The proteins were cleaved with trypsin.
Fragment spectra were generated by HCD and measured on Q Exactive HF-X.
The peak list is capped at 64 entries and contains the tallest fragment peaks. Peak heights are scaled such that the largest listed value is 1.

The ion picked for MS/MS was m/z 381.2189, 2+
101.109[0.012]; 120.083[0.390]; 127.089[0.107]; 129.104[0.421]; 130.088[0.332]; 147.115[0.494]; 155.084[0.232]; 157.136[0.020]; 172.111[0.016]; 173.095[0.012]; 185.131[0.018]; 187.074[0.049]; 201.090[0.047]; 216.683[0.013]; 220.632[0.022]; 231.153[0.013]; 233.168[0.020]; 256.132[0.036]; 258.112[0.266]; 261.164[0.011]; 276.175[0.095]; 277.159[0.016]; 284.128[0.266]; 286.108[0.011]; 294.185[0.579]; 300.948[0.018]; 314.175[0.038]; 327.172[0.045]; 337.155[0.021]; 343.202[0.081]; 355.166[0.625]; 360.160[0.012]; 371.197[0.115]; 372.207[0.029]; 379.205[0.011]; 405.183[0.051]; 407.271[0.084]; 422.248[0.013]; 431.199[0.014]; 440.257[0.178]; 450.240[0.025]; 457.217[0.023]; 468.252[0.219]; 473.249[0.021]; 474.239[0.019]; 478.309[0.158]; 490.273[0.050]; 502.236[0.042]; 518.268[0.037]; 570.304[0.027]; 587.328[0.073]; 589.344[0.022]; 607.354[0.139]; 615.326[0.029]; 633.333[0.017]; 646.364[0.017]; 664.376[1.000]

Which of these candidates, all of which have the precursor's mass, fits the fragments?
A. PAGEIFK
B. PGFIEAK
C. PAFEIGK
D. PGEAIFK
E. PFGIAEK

Option D. Matched b and y fragment ions: 7 for A, 5 for B, 3 for C, 11 for D and 3 for E.

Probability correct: 0.99
Peak assignments: y6 at 664.376; b4 at 355.166; y2 at 294.185; y1 at 147.115; y1-H2O at 129.104; immonium F at 120.083; y1-NH3 at 130.088; internal-GEA at 258.112; b3 at 284.128; b2 at 155.084; b5 at 468.252; a5 at 440.257; y4 at 478.309; y5 at 607.354; internal-GEAI at 371.197; a2 at 127.089; y2-H2O at 276.175; y3 at 407.271; a6 at 587.328; internal-GE at 187.074; internal-EA at 201.090; a4 at 327.172; internal-EAI at 314.175; a3 at 256.132; b6 at 615.326; b5-H2O at 450.240; y5-H2O at 589.344; b4-H2O at 337.155; internal-IF-CO at 233.168; internal-AI-CO at 157.136; internal-AI at 185.131; y6-H2O at 646.364; y2-NH3 at 277.159; immonium K at 101.109; internal-EA-CO at 173.095; internal-IF at 261.164